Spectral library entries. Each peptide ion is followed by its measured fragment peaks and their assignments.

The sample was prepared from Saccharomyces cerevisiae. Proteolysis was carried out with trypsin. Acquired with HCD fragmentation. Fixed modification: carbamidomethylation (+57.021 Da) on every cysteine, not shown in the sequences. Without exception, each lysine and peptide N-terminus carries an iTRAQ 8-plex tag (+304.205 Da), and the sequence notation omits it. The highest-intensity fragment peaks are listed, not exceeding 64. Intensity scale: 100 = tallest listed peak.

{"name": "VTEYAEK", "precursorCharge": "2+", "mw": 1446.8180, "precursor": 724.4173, "ms2": {"126.1276": 83,"127.1246": 74,"127.1309": 87,"128.1280": 86,"128.1342": 91,"129.1313": 89,"129.1376": 92,"130.1347": 92,"130.1409": 100,"132.1414": 87,"132.1476": 91,"133.1447": 88,"134.1440": 2,"136.0754": [3, "immonium Y"],"173.1490": 3,"173.4664": 6,"173.4727": 16,"176.1593": 2,"179.1695": 3,"203.1023": 3,"222.1569": 3,"230.1699": 25,"231.0972": 6,"232.1768": 6,"233.1798": 9,"248.1934": 3,"258.1439": 2,"304.2104": 2,"304.2302": 4,"305.2141": [36, "tag ion"],"333.1882": 2,"376.2875": [30, "a1"],"388.2874": 6,"394.1608": 5,"403.2800": 4,"404.2823": [48, "b1"],"404.3024": 2,"451.3196": [26, "y1"],"461.3034": 3,"465.1979": 2,"487.3197": [2, "b2-H2O"],"505.3300": [17, "b2"],"562.3503": [3, "y2-H2O"],"580.3619": [15, "y2"],"590.3467": 2,"606.3779": [8, "a3"],"616.3619": [6, "b3-H2O"],"634.3726": [35, "b3"],"651.3994": [14, "y3"],"740.3459": 2,"769.4405": [12, "a4"],"797.4354": [21, "b4"],"814.4622": [12, "y4"],"815.3914": 2,"868.4723": [15, "b5"],"943.5052": [5, "y5"],"997.5136": [7, "b6"],"1015.5300": 2,"1044.5515": [10, "y6"],"1143.6230": 3,"1286.6887": 5,"1287.6890": 7,"1290.6980": 6,"1292.7073": 7}}
Reliability: almost certain